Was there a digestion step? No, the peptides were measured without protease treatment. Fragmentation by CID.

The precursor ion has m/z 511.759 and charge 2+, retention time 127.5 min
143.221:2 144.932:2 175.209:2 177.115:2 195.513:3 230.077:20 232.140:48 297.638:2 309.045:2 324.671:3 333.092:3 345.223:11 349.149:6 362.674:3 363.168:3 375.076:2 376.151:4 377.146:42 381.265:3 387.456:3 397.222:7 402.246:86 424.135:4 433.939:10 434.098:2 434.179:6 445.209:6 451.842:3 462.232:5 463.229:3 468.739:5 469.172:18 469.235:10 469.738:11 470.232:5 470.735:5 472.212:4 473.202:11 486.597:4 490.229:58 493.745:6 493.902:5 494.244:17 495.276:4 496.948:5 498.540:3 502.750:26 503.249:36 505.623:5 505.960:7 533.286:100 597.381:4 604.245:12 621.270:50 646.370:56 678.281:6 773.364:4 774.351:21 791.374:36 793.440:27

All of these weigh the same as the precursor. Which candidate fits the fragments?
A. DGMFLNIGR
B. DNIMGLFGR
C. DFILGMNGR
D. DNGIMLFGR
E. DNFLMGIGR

Choose E, DNFLMGIGR.

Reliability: 0.99
Fragment matches: {"b2": 230.08, "y2": 232.14, "y3": 345.22, "a3": 349.15, "b3": 377.15, "y7^2": 397.22, "y4": 402.25, "a4": 462.23, "b4-NH3": 473.20, "b4": 490.23, "precursor-H2O^2": 502.75, "precursor-NH3^2": 503.25, "y5": 533.29, "b5-NH3": 604.25, "b5": 621.27, "y6": 646.37, "b7-H2O": 773.36, "b7-NH3": 774.35, "b7": 791.37, "y7": 793.44}